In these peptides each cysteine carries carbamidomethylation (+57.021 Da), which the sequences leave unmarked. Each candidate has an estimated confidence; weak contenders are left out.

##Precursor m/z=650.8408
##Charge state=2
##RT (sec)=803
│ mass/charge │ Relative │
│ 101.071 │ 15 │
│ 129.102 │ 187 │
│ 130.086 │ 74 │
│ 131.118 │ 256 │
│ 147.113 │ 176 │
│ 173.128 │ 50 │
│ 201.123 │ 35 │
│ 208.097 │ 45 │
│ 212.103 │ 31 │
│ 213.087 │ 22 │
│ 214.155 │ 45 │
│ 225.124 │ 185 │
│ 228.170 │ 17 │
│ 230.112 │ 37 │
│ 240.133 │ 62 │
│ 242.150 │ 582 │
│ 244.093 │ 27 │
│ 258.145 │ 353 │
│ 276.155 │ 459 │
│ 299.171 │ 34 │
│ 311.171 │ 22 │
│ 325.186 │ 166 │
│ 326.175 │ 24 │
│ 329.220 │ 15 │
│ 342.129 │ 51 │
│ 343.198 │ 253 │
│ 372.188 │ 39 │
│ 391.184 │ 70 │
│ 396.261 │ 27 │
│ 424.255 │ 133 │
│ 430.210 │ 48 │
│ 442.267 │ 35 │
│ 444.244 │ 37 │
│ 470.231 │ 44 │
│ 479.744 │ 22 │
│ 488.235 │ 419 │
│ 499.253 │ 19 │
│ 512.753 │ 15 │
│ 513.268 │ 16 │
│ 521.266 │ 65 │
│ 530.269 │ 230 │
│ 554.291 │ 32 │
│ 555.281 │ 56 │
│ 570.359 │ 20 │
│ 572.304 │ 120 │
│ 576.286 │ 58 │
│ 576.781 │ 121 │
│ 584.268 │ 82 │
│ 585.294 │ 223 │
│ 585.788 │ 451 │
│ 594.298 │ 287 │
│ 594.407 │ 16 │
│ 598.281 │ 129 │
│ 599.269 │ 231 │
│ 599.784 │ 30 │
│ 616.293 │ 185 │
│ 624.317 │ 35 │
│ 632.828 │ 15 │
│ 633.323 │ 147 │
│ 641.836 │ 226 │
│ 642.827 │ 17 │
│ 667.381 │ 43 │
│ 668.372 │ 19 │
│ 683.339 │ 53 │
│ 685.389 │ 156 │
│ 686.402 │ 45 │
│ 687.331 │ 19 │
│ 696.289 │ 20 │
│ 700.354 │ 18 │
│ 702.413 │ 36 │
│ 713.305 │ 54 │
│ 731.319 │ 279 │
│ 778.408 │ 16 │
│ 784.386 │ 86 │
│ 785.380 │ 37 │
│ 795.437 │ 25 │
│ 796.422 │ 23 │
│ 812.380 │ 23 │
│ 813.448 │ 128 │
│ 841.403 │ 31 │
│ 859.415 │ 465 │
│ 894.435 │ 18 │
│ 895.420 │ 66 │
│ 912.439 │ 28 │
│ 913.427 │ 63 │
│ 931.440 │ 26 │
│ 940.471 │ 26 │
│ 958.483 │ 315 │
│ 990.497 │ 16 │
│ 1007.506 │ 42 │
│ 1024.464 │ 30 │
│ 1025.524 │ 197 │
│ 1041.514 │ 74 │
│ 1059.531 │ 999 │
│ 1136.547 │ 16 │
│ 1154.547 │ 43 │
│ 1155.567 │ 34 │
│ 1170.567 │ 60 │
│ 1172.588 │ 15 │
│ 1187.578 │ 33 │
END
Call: IQTVKDQPDEK
ID confidence: secure, 99%
Chemical formula: C55H93N15O21; Explained intensity: 81%; Bond coverage: 10 of 10; Residues whose order the peaks leave open: none
Assigned peaks:
immonium Q	101.07
y1-H2O	129.10
y1-NH3	130.09
y1	147.11
int(TV-CO)	173.13
int(TV)	201.12
int(QT-H2O)	212.10
int(PD)	213.09
a2	214.16
b2-NH3	225.12
int(VK)	228.17
int(QT)	230.11
b2	242.15
int(DQ)	244.09
y2-H2O	258.15
y2	276.16
b3-H2O	325.19
b3-NH3	326.18
int(TVK)	329.22
int(PDE)	342.13
b3	343.20
int(KDQ)	372.19
y3	391.18
b4-H2O	424.26
y7++	430.21
b4	442.27
int(TVKD)	444.24
y8++	479.74
y4	488.24
b9++	513.27
y9-H2O++	521.27
y9++	530.27
b5	570.36
y10-H2O++	585.29
y10-NH3++	585.79
y10++	594.30
y5-H2O	598.28
y5-NH3	599.27
y5	616.29
parent-H2O++	641.84
b6-H2O	667.38
b6	685.39
y6-H2O	713.31
y6	731.32
b7-H2O	795.44
b7-NH3	796.42
b7	813.45
y7-H2O	841.40
y7	859.42
y8-H2O	940.47
y8	958.48
b9-H2O	1007.51
b9	1025.52
y9-H2O	1041.51
y9	1059.53
b10-H2O	1136.55
y10-NH3	1170.57

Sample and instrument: Sample details: run type: standard. Acquired with HCD fragmentation. The peptides are synthetic standards.